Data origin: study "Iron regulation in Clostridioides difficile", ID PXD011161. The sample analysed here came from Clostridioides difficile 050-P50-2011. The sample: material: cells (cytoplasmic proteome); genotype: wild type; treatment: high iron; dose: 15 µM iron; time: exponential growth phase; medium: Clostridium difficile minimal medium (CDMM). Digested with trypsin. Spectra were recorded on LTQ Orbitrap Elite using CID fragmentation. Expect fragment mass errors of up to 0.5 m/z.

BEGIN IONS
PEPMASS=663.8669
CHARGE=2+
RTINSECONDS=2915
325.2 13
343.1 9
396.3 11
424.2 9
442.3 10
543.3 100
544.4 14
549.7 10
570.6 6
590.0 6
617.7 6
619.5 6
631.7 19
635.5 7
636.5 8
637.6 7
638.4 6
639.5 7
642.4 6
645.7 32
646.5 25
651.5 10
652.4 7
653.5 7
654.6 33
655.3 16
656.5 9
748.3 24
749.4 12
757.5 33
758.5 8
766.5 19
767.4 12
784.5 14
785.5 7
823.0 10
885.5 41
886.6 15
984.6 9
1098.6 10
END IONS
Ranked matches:
  EVNVQTIPGVE[Methyl]K [85%]
  another sequence or form [15%]
Mods: methylation on E11
Bond coverage: 5 of 11
Precursor neutral mass: 1325.719 Da
Residues whose order the peaks leave open: E1-V2, T6-I7, P8-K12
Interpreted peaks: y5 = 543.3; y7 +TI = 757.5; y8 +Q = 885.5; y9 +V = 984.6; y10 +N = 1098.6; y10++ = 549.7; b3 +EVN = 343.1; b4 +V = 442.3; b7 +QTI = 784.5; y6-NH3 = 639.5; b3-H2O = 325.2; b4-H2O = 424.2; b6-H2O = 653.5; b7-H2O = 766.5; precursor-H2O++ = 654.6; y5 iso1 = 544.4; y7 iso1 = 758.5; b7 iso1 = 785.5; y8 iso1 = 886.6